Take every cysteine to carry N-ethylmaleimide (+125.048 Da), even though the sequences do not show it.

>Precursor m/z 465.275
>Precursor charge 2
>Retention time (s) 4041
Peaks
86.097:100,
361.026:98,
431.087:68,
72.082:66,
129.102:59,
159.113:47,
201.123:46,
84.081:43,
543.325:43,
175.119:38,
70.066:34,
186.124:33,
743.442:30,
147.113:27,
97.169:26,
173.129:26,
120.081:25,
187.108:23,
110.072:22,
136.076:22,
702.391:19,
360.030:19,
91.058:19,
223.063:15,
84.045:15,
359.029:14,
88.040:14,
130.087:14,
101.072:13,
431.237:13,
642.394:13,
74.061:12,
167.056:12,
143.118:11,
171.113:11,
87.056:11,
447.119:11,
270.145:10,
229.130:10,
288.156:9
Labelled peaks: 175.12 = y_1 +R | 543.33 = y_5 | 642.39 = y_6 +V | 743.44 = y_7 +T | 187.11 = b_2 +SV | 288.16 = b_3 +T | 270.15 = b_3-H2O | 159.11 = a_2 | 70.07 = imm. P | 72.08 = imm. V | 74.06 = imm. T
Candidate sequences:
#1 SVTVTAPVR	99%
Theoretical neutral mass: 928.5342 Da
Share of listed intensity explained: 28%
Backbone bonds with an ion: 4 of 8
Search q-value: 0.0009
Source protein: Supporter of activation of yellow protein (e(y)3, Q9VWF2)
Taxon: Drosophila melanogaster
Stretches of unproven order: S1-V2, T5-V8

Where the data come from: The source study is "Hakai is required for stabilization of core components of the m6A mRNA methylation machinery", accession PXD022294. The specimen is from Drosophila melanogaster. For digestion, trypsin was used. Fragmentation was carried out by HCD, with Q Exactive Plus as the instrument.